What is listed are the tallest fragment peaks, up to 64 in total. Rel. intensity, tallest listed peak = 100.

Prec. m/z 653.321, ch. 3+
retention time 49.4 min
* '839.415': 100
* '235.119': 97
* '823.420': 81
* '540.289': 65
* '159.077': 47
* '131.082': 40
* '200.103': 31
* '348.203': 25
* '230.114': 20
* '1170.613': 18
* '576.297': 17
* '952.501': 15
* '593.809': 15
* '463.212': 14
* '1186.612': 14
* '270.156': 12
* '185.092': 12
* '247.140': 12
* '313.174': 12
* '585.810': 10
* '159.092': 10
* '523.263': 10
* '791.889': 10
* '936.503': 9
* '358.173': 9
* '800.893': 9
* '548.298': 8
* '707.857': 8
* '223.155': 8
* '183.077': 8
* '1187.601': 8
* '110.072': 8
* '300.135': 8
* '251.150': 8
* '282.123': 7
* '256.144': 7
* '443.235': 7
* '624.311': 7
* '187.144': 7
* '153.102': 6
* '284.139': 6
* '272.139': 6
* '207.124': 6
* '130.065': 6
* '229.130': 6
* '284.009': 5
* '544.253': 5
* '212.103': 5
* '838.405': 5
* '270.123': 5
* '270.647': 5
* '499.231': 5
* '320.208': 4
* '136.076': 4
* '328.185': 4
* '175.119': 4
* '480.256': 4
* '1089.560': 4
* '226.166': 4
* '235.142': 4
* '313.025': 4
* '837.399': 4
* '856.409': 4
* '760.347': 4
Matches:
1) SAAQWPM(ox)PHIPWPGPNR | 0.75
2) SAAQWPMPHIPW(ox)PGPNR | 0.20
These differ only in where the modification sits.
Source protein: Protein mab-21-like 2 (MAB21L2, Q9Y586) | Organism: Homo sapiens | Observed mass: 1956.941 Da
Annotation (top candidate):
* '839.415': 100 (unknown)
* '235.119': 97 (internal PH)
* '823.420': 81 (y7)
* '540.289': 65 (y5)
* '159.077': 47 (b2)
* '131.082': 40 (a2)
* '200.103': 31 (internal AQ)
* '348.203': 25 (internal PHI)
* '230.114': 20 (b3)
* '1170.613': 18 (y10)
* '576.297': 17 (unknown)
* '952.501': 15 (unknown)
* '593.809': 15 (unknown)
* '463.212': 14 (unknown)
* '1186.612': 14 (unknown)
* '270.156': 12 (unknown)
* '185.092': 12 (unknown)
* '247.140': 12 (unknown)
* '313.174': 12 (unknown)
* '585.810': 10 (y10^2)
* '159.092': 10 (immonium W)
* '523.263': 10 (y5-NH3)
* '791.889': 10 (unknown)
* '936.503': 9 (y8)
* '358.173': 9 (b4)
* '800.893': 9 (y13^2)
* '548.298': 8 (unknown)
* '707.857': 8 (y12^2)
* '223.155': 8 (internal HI-CO)
* '183.077': 8 (unknown)
* '1187.601': 8 (unknown)
* '110.072': 8 (immonium H)
* '300.135': 8 (unknown)
* '251.150': 8 (internal HI)
* '282.123': 7 (unknown)
* '256.144': 7 (internal WP-CO)
* '443.235': 7 (y4)
* '624.311': 7 (y16^3)
* '187.144': 7 (unknown)
* '153.102': 6 (unknown)
* '284.139': 6 (internal WP)
* '272.139': 6 (y2-NH3)
* '207.124': 6 (internal PH-CO)
* '130.065': 6 (unknown)
* '229.130': 6 (unknown)
* '284.009': 5 (unknown)
* '544.253': 5 (b5)
* '212.103': 5 (b3-H2O)
* '838.405': 5 (unknown)
* '270.123': 5 (unknown)
* '270.647': 5 (y5^2)
* '499.231': 5 (unknown)
* '320.208': 4 (unknown)
* '136.076': 4 (unknown)
* '328.185': 4 (unknown)
* '175.119': 4 (y1)
* '480.256': 4 (unknown)
* '1089.560': 4 (unknown)
* '226.166': 4 (unknown)
* '235.142': 4 (unknown)
* '313.025': 4 (unknown)
* '837.399': 4 (unknown)
* '856.409': 4 (y14-NH3^2)
* '760.347': 4 (unknown)

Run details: The material is from Homo sapiens. The protease used was trypsin. Frag. method: HCD.